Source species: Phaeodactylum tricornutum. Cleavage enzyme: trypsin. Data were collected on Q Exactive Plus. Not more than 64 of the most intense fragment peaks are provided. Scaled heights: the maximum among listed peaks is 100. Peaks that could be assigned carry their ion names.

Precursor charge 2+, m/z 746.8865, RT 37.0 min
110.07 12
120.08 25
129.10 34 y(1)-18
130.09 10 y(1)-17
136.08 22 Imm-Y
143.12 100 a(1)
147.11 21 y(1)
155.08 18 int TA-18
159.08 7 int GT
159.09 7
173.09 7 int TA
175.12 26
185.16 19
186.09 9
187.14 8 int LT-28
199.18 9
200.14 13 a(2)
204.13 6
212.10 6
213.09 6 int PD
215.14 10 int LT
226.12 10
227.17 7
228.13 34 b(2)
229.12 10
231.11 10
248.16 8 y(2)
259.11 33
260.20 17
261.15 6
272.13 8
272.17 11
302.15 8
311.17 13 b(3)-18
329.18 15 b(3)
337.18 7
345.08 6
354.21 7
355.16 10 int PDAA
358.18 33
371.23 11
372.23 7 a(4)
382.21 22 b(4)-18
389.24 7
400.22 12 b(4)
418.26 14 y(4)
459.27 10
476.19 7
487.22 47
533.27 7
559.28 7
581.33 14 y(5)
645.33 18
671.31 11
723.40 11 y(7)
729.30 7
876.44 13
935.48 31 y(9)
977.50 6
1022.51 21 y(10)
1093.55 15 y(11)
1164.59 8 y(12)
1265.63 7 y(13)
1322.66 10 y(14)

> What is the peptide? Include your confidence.
(cam)-IGTAASPDAAYGLTK (85%); or another sequence or form (15%)

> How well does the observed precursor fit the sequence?
Calculation gives m/z 746.8857, hence an error of +1.0 ppm.

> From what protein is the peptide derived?
Transketolase-like pyrimidine-binding domain-containing protein (PTTT1_LOCUS10508, A0A8J9SH34), residues 563 to 577.

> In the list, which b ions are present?
b2, b3 and b4.